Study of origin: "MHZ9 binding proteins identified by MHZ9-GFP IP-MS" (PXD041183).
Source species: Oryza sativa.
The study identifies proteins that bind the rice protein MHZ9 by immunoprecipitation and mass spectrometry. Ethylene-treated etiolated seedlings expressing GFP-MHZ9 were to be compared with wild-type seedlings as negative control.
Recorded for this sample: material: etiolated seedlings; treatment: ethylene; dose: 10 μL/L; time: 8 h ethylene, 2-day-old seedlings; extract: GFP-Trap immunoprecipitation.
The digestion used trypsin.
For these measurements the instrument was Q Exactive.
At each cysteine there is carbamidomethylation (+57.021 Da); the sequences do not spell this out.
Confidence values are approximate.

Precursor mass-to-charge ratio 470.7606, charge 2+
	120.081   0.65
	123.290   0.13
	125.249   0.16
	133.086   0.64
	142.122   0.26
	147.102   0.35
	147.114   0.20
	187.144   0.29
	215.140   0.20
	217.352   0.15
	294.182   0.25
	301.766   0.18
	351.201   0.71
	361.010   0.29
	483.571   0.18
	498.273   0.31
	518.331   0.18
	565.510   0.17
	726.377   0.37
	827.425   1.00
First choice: ITDIFGFK
Estimated probability: 99%
Modifications: none | Chemical formula: C46H69N9O12 | Explained intensity: 60% | Bonds covered: 6 of 7 | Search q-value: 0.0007
Matched peaks: 120.081 -> immonium F, 147.114 -> y1, 187.144 -> a2, 215.140 -> b2, 294.182 -> y2, 351.201 -> y3, 498.273 -> y4, 726.377 -> y6, 827.425 -> y7